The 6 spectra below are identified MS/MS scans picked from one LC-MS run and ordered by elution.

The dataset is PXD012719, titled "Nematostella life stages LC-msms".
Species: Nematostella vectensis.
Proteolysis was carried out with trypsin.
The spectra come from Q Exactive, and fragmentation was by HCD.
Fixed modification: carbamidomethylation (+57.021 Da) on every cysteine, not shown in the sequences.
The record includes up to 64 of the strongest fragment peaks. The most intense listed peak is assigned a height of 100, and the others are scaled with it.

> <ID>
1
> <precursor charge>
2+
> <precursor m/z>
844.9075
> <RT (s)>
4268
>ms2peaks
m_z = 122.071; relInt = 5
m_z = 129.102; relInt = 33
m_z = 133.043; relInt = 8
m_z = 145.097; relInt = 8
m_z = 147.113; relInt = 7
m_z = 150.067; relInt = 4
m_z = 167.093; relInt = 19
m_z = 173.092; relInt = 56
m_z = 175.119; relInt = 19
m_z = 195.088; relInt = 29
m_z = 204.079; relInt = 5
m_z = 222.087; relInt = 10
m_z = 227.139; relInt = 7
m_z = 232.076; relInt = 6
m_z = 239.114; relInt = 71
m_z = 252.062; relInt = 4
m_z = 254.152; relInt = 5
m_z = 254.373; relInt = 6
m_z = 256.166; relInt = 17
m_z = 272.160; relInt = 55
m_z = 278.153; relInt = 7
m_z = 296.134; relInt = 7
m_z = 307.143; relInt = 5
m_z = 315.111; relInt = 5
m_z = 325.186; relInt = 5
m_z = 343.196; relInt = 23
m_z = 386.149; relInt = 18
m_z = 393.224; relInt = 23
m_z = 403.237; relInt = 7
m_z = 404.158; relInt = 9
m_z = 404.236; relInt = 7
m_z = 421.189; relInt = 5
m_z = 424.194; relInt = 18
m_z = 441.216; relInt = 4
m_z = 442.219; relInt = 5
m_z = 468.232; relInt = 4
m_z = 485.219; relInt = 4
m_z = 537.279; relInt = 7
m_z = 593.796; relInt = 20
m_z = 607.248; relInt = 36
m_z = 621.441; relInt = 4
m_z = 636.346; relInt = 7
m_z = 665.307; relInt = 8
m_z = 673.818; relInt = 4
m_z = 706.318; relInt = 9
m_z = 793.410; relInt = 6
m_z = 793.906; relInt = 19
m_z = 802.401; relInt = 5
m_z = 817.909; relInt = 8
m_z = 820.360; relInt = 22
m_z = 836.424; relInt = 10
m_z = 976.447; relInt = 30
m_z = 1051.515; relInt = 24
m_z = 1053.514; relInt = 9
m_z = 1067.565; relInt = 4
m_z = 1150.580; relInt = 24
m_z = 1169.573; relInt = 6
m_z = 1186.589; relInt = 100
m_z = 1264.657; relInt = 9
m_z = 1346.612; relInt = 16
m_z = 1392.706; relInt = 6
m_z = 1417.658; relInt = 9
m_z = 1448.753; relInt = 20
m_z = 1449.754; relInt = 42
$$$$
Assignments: 147.113 y1, 307.143 y2, 421.189 y3, 607.248 y5, 706.318 y6, 820.360 y7, 976.447 y9, 1186.589 y11, 593.796 y11++, 1346.612 y12, 673.818 y12++, 1417.658 y13, 173.092 b2, 272.160 b3, 343.196 b4, 129.102 y1-H2O, 404.158 y3-NH3, 1169.573 y11-NH3, 665.307 y12-NH3++, 254.152 b3-H2O, 325.186 b4-H2O, 485.219 b5-H2O, 145.097 a2, 204.079 internal-AC-CO, 232.076 internal-AC, 133.043 imm. C(cam)
Top hit: TAVACPLGVNVGENCK, 0.99
PTMs: only the fixed ones
Explained intensity: 50%
Bonds covered: 11 of 15

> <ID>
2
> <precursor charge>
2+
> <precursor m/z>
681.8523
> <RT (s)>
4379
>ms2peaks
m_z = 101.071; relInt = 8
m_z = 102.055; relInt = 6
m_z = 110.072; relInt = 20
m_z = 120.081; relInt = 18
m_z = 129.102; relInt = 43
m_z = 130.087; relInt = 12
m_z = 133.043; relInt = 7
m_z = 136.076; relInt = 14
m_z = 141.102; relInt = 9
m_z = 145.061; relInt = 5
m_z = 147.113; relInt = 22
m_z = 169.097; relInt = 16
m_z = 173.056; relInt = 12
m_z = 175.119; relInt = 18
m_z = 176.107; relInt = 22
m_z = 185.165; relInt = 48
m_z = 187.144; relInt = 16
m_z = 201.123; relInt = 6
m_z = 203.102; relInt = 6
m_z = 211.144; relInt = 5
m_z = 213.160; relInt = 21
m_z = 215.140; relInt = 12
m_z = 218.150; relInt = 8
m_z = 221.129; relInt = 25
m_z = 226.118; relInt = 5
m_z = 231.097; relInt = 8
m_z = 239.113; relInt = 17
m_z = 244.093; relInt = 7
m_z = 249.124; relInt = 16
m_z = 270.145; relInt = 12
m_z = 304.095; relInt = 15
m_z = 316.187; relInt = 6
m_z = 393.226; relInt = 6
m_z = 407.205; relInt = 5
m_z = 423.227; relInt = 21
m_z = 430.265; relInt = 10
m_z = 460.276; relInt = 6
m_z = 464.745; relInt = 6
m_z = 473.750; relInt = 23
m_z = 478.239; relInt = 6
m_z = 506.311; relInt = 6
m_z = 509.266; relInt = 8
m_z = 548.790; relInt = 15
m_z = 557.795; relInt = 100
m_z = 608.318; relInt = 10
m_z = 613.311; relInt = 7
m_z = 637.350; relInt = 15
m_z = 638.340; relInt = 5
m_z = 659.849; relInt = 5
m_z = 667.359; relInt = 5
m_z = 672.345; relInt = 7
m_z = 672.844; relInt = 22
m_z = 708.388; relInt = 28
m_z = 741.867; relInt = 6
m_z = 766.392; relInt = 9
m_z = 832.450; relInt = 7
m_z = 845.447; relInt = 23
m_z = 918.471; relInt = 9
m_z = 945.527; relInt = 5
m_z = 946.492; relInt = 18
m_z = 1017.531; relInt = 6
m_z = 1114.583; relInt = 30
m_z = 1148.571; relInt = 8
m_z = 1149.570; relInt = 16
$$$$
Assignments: 175.119 y1, 393.226 y3, 506.311 y4, 637.350 y5, 708.388 y6, 845.447 y7, 423.227 y7++, 946.492 y8, 473.750 y8++, 1017.531 y9, 509.266 y9++, 1114.583 y10, 557.795 y10++, 608.318 y11++, 249.124 b2, 464.745 y8-H2O++, 548.790 y10-H2O++, 221.129 a2, 672.844 prec-H2O++, 141.102 internal-PA-CO, 169.097 internal-PA, 239.113 internal-TH, 270.145 internal-TPA, 407.205 internal-PATH, 478.239 internal-PATHA, 110.072 imm. H, 120.081 imm. F
Top hit: FTPATHAMLAFR, 0.99
PTMs: none
Explained intensity: 54%
Bonds covered: 10 of 11

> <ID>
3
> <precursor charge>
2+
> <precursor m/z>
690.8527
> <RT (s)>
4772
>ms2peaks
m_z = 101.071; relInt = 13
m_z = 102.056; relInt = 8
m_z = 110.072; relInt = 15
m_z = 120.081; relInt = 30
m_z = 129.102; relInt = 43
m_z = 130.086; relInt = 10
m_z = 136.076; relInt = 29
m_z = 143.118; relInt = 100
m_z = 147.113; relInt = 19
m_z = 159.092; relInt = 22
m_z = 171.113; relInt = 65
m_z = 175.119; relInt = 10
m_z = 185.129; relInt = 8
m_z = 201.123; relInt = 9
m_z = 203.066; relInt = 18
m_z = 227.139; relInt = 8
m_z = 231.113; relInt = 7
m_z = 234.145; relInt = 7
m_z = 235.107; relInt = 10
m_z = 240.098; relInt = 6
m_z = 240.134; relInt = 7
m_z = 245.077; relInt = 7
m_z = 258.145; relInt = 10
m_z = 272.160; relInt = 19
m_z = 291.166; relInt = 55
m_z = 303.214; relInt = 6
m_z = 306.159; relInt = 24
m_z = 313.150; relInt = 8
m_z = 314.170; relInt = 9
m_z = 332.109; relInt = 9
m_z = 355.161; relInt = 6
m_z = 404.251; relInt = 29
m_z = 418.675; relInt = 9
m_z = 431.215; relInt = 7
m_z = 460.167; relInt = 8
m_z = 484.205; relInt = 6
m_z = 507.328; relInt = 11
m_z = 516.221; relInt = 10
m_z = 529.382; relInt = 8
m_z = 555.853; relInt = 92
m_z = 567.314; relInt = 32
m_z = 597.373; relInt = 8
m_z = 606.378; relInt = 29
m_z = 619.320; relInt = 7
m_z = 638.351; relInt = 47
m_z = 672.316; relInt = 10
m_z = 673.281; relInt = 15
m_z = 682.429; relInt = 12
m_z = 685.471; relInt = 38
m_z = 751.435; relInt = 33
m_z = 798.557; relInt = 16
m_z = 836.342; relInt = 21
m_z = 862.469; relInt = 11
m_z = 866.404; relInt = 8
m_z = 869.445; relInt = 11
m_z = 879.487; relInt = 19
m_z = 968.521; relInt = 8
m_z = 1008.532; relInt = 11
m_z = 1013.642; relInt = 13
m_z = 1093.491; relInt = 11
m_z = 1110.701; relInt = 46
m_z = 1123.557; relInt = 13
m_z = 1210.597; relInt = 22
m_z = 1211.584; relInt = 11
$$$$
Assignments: 147.113 y1, 234.145 y2, 291.166 y3, 404.251 y4, 567.314 y5, 638.351 y6, 751.435 y7, 879.487 y8, 1008.532 y9, 1123.557 y10, 1210.597 y11, 171.113 b2, 258.145 b3, 129.102 y1-H2O, 130.086 y1-NH3, 862.469 y8-NH3, 240.134 b3-H2O, 355.161 b4-H2O, 484.205 b5-H2O, 143.118 a2, 185.129 internal-LA, 201.123 internal-LS, 203.066 internal-SD, 235.107 internal-AY, 245.077 internal-DE, 332.109 internal-SDE, 460.167 internal-SDEQ, 101.071 imm. Q, 102.056 imm. E, 136.076 imm. Y
Top hit: GLSDEQLAYIGSK, 0.99
PTMs: none
Explained intensity: 54%
Bonds covered: 11 of 12

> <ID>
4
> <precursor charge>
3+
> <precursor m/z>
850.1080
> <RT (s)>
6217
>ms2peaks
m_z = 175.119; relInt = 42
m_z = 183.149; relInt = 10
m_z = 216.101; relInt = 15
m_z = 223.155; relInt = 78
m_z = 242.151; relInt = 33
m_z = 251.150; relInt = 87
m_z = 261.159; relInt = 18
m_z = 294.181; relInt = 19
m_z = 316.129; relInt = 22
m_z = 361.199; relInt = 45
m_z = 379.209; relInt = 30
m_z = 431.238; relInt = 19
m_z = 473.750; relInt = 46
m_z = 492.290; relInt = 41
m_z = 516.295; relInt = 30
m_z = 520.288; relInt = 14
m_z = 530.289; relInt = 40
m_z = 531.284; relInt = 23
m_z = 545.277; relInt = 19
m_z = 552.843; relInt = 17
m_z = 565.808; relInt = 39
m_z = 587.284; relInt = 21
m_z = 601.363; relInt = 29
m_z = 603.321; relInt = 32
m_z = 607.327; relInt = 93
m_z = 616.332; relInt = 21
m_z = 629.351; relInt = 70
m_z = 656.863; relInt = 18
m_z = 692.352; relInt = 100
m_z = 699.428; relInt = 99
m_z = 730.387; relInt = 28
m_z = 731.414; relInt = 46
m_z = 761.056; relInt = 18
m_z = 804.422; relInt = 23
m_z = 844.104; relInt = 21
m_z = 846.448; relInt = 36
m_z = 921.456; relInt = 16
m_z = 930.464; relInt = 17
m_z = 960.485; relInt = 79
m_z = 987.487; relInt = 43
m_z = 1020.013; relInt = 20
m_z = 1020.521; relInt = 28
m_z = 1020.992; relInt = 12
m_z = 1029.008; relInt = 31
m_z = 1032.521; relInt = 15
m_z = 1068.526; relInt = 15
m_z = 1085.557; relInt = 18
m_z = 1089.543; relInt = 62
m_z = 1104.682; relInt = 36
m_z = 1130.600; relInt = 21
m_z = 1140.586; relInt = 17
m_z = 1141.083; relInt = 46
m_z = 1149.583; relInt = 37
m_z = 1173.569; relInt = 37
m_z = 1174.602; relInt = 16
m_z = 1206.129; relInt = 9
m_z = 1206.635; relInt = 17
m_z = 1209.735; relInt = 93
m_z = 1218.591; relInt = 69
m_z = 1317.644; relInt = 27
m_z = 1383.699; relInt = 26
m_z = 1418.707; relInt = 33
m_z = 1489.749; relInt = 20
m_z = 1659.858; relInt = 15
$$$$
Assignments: 175.119 y1, 603.321 y4, 731.414 y5, 846.448 y6, 1032.521 y7, 1089.543 y8, 545.277 y8++, 1218.591 y9, 1317.644 y10, 1418.707 y11, 1489.749 y12, 1659.858 y14, 960.485 y16++, 1029.008 y17++, 1085.557 y18++, 1149.583 y19++, 1206.129 y20++, 804.422 y20+++, 251.150 b2, 379.209 b3, 492.290 b4, 629.351 b5, 473.750 b8++, 530.289 b9++, 1130.600 b10, 565.808 b10++, 616.332 b11++, 730.387 b13++, 1020.013 y17-H2O++, 1140.586 y19-H2O++, 1141.083 y19-NH3++, 361.199 b3-H2O, 607.327 b11-H2O++, 656.863 b12-H2O++, 223.155 a2, 844.104 prec-H2O+++, 242.151 internal-IQ, 1020.521 y17-H2O++ isotope, 1206.635 y20++ isotope
Top hit: HIQLHPYGLATVEGWDKWLER, 0.99
PTMs: none
Explained intensity: 66%
Bonds covered: 17 of 20

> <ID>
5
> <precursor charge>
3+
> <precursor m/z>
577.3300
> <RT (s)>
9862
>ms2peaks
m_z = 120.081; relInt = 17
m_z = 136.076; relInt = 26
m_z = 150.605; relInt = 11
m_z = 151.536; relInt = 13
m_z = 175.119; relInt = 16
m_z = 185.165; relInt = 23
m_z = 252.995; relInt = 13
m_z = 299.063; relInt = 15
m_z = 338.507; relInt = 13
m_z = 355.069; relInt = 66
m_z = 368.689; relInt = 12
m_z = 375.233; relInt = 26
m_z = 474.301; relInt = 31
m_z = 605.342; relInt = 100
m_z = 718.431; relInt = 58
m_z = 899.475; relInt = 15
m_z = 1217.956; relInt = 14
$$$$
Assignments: 175.119 y1, 375.233 y3, 474.301 y4, 605.342 y5, 718.431 y6, 899.475 b8, 185.165 a2
Top hit: LVESEVLEILMVLSR, 0.90
PTMs: none
Explained intensity: 57%
Bonds covered: 6 of 14

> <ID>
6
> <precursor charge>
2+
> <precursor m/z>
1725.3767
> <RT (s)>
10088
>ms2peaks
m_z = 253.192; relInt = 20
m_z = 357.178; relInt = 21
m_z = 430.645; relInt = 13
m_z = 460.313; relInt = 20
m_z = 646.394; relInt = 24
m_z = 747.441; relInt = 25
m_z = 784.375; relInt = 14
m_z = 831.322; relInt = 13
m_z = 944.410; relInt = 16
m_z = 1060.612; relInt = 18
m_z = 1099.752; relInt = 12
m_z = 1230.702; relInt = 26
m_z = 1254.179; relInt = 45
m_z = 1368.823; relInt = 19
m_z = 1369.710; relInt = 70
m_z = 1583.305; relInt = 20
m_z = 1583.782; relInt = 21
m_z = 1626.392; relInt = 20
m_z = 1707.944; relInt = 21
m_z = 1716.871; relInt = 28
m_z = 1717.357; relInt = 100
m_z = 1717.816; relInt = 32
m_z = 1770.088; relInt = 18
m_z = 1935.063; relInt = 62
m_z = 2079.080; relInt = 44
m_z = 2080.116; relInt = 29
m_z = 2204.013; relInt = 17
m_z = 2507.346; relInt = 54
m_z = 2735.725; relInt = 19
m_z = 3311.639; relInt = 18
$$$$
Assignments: 460.313 y4, 646.394 y5, 747.441 y6, 1060.612 y9, 1230.702 y11, 357.178 b4, 784.375 b8, 944.410 b9, 1716.871 prec-NH3++
Top hit: GLDAIQDACPSLMGSPEQVIHGIAEITWVLTK, 0.90
PTMs: only the fixed ones
Explained intensity: 22%
Bonds covered: 8 of 31